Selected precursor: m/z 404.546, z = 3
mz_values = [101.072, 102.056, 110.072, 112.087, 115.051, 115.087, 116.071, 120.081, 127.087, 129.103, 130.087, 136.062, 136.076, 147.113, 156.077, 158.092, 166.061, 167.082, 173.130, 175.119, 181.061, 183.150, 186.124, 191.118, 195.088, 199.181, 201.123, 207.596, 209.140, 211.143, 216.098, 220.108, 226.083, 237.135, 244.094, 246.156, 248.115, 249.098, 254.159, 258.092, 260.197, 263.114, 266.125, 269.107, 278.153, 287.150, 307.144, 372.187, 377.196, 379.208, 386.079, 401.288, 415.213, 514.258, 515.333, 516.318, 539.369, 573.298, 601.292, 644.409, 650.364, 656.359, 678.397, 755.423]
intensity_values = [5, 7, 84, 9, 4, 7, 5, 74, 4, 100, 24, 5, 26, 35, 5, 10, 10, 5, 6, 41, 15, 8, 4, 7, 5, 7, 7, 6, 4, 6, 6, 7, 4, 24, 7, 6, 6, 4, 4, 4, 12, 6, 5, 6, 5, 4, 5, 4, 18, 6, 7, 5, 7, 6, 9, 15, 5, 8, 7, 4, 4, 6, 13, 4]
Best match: GGVNEVLQHMK 0.99
Modifications: none
Formula: C51H86N16O16S
Calculated mass: 1210.6128 Da
Share of listed intensity explained: 38%
Cleavages seen: 6 of 10
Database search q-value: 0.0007
Taxon: Neurospora crassa
Observed mass: 1210.616 Da
Stretches of unproven order: V3-E5, L7-Q8
Interpreted peaks:
101.072,Imm-Q
102.056,Imm-E
110.072,Imm-H
115.051,b2
129.103,y1-H2O
130.087,y1-NH3
147.113,y1
186.124,a3
278.153,y2
379.208,internal LQH
415.213,y3
656.359,y5
755.423,y6

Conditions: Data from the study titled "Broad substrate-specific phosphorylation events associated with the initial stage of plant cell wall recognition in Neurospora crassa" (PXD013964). The sample was sourced from Neurospora crassa. Experimental condition: strain: FGSC 2489; genotype: wild type; medium: Vogel's salts, pre-grown on 2% sucrose; treatment: glucomannodextrins; dose: 2 mM; time: 2 minute; extract: IMAC phosphopeptide enrichment. Enzymatic digestion was performed using trypsin. Source instrument: Q Exactive.